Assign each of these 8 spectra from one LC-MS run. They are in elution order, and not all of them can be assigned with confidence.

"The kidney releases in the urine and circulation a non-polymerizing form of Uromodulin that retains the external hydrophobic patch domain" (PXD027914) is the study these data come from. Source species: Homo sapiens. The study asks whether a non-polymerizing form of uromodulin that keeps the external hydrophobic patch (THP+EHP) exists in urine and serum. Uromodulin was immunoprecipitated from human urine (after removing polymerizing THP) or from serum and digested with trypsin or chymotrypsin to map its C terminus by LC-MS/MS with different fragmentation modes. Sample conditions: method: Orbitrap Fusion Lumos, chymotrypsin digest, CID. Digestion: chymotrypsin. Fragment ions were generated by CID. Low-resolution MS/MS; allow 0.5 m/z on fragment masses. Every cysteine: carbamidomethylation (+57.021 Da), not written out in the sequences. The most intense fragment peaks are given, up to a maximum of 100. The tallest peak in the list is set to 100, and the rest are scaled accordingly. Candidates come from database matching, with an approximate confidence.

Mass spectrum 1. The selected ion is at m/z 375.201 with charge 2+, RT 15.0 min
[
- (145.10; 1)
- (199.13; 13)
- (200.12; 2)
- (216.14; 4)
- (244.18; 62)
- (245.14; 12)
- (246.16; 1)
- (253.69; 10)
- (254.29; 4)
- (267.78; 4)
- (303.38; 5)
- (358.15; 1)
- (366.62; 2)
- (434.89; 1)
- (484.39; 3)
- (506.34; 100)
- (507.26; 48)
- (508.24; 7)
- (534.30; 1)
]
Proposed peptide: SGVPSRF
Probability correct: 0.65
Measured neutral mass: 748.387 Da
Peak annotations:
* 506.34 = y4
* 244.18 = b3
* 253.69 = y4^2+
* 303.38 = y5^2+
* 216.14 = a3

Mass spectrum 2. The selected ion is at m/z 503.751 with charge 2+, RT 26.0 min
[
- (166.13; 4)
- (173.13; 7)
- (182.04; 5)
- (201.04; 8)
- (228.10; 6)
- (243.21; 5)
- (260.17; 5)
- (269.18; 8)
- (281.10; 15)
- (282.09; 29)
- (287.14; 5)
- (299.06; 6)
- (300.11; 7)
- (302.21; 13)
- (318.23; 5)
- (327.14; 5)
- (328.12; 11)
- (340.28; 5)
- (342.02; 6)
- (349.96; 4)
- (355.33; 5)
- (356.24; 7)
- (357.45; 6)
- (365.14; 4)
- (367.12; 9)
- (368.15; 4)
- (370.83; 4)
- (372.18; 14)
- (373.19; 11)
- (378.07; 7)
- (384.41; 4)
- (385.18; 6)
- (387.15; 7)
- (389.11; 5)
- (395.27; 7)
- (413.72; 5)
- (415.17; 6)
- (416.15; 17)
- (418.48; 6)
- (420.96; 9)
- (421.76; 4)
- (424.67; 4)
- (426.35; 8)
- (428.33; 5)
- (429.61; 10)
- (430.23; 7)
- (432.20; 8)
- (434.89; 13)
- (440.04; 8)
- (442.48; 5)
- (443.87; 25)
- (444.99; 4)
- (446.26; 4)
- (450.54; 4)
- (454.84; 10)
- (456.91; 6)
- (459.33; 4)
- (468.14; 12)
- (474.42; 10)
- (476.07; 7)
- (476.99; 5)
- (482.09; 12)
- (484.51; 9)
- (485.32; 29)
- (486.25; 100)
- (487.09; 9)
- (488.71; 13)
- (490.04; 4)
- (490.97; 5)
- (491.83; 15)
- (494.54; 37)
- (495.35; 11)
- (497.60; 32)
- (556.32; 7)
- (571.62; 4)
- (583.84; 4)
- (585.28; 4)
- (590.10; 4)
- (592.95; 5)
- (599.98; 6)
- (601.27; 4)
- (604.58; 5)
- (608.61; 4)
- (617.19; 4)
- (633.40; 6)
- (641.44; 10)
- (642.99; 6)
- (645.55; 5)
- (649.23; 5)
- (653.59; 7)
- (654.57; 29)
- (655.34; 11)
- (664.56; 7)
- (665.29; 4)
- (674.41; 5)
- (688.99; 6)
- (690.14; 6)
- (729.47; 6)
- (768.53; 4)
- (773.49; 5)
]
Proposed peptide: no reliable match
Measured neutral mass: 1005.487 Da

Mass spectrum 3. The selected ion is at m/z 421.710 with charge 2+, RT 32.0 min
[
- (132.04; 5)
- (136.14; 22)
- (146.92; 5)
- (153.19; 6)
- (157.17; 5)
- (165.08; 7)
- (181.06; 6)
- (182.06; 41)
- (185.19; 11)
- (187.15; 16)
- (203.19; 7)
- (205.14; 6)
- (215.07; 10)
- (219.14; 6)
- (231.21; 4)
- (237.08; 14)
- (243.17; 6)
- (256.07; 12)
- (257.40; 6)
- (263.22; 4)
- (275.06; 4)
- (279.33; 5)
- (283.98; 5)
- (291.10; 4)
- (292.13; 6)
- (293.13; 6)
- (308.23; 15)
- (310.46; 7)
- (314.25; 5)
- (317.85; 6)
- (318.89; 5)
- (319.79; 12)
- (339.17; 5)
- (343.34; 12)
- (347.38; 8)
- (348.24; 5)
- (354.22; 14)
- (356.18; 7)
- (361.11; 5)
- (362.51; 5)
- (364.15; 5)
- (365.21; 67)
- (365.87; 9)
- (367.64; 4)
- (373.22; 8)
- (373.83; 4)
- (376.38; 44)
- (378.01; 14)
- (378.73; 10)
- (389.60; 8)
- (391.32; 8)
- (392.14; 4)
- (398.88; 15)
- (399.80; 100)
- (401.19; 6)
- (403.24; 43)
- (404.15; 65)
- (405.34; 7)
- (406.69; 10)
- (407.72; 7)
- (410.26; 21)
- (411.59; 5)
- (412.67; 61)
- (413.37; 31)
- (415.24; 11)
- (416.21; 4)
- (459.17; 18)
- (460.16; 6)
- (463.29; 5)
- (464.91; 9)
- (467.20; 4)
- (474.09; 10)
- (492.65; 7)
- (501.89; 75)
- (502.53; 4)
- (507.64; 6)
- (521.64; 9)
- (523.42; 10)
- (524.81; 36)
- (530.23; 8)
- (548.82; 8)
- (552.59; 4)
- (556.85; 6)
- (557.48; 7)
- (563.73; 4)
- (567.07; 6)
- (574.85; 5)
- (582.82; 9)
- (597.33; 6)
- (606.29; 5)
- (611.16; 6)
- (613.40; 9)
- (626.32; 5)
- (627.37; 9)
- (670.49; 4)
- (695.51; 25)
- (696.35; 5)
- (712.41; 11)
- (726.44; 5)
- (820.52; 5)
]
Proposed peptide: unknown
Measured neutral mass: 841.405 Da

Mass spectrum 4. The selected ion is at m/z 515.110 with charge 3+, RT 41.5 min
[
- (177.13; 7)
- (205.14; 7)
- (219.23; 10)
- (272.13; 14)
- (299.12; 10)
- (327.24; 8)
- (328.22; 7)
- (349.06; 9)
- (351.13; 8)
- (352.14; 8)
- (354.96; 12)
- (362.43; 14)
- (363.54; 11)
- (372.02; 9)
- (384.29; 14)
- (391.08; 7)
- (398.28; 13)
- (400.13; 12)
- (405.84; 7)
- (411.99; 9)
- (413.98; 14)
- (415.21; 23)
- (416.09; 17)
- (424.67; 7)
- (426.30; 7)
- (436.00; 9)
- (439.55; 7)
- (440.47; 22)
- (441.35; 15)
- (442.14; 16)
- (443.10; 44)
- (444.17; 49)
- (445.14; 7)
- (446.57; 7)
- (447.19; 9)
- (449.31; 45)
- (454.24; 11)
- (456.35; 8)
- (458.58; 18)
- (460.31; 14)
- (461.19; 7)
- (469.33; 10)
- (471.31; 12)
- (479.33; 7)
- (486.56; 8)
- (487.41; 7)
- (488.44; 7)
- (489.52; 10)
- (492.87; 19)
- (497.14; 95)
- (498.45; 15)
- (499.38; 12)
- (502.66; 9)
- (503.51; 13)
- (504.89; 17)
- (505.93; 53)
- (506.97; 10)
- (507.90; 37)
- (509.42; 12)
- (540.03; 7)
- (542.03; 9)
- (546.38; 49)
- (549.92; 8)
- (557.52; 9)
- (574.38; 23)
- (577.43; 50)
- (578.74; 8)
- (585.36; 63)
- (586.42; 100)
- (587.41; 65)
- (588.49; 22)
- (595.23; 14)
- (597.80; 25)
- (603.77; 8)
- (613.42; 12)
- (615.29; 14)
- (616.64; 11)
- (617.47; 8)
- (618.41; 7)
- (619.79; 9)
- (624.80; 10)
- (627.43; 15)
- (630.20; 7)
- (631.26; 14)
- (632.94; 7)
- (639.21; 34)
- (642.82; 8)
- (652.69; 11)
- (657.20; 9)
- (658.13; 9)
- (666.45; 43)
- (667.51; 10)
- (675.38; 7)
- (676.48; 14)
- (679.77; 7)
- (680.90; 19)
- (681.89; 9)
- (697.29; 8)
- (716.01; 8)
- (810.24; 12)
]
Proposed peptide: no confident match
Measured neutral mass: 1542.308 Da

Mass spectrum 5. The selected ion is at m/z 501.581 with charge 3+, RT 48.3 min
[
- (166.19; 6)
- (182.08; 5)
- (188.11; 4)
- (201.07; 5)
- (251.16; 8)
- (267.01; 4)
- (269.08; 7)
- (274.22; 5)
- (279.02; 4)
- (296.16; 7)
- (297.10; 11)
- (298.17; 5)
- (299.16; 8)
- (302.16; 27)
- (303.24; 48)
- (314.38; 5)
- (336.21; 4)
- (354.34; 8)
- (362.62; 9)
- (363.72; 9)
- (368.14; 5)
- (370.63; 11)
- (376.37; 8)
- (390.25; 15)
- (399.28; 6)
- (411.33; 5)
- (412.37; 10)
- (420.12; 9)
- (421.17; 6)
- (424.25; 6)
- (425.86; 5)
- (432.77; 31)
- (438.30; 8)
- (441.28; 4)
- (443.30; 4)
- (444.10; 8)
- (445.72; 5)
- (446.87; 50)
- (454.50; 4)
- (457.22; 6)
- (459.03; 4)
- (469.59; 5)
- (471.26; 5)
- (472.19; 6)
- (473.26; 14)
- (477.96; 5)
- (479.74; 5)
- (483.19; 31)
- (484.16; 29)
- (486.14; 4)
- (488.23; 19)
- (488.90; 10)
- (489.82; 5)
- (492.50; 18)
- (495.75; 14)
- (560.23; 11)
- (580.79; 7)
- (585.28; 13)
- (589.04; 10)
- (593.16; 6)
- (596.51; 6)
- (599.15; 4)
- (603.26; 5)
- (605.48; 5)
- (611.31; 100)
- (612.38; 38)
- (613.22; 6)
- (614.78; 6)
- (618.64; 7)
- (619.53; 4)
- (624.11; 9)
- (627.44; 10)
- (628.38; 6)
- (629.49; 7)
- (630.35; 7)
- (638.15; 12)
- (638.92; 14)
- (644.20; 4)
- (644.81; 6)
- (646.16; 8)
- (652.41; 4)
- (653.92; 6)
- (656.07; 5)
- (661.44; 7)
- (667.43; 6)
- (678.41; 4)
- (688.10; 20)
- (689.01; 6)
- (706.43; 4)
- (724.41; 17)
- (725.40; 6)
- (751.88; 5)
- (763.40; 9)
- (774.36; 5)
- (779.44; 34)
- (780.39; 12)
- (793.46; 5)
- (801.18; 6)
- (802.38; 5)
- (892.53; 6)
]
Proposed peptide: unassigned
Measured neutral mass: 1501.721 Da

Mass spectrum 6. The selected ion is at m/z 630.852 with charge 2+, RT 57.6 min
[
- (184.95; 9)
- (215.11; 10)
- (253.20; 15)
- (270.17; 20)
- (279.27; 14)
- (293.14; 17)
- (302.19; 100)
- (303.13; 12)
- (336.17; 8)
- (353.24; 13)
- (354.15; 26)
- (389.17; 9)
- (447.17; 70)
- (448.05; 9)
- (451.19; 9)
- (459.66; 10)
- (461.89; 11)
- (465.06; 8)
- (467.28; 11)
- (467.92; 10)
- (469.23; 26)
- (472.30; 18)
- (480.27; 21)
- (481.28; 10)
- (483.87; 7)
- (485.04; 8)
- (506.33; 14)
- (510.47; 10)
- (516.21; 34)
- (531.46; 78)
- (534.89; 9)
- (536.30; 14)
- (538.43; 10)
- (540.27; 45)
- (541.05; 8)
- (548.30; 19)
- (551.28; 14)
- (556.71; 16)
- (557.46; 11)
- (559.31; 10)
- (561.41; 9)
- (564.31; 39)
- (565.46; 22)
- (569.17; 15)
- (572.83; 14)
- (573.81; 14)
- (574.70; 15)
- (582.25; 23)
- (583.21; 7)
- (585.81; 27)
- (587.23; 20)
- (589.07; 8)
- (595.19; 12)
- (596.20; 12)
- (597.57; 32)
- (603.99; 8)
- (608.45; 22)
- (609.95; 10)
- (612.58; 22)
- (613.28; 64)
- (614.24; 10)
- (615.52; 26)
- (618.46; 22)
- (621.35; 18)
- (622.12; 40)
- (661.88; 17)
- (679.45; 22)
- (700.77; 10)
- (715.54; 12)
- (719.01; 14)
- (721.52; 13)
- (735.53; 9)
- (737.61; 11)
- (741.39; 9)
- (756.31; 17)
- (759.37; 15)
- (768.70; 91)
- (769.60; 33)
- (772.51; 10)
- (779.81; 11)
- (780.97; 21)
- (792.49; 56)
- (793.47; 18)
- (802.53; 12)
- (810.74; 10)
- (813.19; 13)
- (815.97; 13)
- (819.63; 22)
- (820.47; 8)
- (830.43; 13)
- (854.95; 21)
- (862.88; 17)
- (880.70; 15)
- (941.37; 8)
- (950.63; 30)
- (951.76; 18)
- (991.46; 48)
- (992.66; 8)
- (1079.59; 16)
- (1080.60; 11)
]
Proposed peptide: LRPIQALGTEY
Probability correct: 0.98
Modified residues: none
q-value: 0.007
Measured neutral mass: 1259.689 Da
Peak annotations:
* 792.49 = b7
* 991.46 = y9
* 540.27 = b10^2+
* 622.12 = parent-H2O^2+
* 950.63 = b9
* 469.23 = y4
* 582.25 = y5
* 679.45 = b6
* 608.45 = b5
* 480.27 = b4
* 270.17 = b2
* 951.76 = b9 isotope
* 793.47 = b7 isotope
* 293.14 = y2-H2O
* 1079.59 = b10
* 253.20 = b2-NH3
* 1080.60 = b10 isotope
* 451.19 = y4-H2O
* 583.21 = y5 isotope

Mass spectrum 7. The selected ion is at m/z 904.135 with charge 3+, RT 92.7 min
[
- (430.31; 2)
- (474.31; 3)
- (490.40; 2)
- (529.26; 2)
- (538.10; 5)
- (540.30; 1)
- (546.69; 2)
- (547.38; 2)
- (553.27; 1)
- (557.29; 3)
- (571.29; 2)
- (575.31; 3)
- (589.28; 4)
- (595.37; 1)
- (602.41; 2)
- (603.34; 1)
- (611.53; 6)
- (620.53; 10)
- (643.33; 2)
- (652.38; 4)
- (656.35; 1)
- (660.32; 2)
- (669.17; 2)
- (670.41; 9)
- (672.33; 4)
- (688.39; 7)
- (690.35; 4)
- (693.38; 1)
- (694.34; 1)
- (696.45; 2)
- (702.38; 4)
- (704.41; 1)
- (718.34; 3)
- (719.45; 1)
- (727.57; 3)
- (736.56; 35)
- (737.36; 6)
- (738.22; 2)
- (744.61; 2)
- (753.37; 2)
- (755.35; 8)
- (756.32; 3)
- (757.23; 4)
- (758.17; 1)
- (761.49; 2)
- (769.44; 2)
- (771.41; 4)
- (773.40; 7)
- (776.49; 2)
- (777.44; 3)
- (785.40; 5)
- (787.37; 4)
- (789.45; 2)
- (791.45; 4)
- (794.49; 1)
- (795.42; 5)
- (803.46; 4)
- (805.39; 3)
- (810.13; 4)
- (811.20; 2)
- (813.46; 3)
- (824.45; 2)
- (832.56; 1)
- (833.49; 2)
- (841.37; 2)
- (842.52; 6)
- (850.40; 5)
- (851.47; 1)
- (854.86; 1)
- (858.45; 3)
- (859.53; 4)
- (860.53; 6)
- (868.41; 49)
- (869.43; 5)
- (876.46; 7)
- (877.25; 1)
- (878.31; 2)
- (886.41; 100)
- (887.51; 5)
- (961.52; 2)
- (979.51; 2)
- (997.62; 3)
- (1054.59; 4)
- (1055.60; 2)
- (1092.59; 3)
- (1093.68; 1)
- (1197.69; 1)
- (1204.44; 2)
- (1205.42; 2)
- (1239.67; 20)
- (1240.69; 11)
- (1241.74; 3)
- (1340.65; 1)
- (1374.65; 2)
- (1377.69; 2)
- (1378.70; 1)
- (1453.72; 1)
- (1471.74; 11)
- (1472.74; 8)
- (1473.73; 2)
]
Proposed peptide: KTKMGERQRAREM(ox)TEVLPSQRY
Probability correct: 0.60
Could also be: LLLGCLVALGVQYHRDPSHSTCLT 0.15
More than one peptide fits the precursor and some of the fragments.
Measured neutral mass: 2709.383 Da
Peak annotations for the leading candidate:
* 736.56 = b12^2+
* 1239.67 = y10
* 1471.74 = b12
* 1240.69 = y10 isotope
* 620.53 = y10^2+
* 1472.74 = b12 isotope
* 876.46 = y14^2+
* 860.53 = b14^2+
* 810.13 = b13^2+
* 1092.59 = y9
* 813.46 = b7-H2O
* 1093.68 = y9 isotope

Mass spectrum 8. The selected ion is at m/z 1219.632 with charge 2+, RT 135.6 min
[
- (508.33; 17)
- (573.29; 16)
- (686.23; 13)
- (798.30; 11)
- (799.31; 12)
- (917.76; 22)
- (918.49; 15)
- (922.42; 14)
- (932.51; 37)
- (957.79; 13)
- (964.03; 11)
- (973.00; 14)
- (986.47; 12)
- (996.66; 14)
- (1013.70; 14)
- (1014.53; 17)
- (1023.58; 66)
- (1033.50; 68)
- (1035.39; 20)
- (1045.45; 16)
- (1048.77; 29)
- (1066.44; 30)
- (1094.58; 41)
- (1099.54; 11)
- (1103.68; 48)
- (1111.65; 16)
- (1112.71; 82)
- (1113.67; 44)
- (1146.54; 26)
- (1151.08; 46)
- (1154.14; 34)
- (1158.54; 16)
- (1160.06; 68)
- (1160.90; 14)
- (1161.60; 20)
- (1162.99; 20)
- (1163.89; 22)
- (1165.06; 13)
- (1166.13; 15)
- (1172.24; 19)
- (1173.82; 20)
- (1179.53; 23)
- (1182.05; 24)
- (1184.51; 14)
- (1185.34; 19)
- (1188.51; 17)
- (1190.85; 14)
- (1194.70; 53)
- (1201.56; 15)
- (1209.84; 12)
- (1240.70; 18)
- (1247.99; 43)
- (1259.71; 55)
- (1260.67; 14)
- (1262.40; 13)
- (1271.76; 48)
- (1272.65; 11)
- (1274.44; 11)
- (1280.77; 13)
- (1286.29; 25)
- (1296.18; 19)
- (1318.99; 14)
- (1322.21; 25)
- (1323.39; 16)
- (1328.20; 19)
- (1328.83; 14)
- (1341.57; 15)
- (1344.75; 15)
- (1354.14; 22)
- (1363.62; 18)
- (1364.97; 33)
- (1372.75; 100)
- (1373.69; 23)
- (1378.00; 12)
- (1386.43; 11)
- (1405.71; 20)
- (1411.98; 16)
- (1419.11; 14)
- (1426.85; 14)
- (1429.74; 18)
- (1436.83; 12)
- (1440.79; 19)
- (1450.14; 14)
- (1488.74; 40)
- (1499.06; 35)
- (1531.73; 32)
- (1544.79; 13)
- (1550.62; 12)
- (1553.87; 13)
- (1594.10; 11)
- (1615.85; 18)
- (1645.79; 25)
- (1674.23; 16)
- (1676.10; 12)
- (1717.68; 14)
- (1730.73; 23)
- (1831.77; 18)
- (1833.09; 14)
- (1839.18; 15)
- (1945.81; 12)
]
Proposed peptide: none found
Measured neutral mass: 2437.249 Da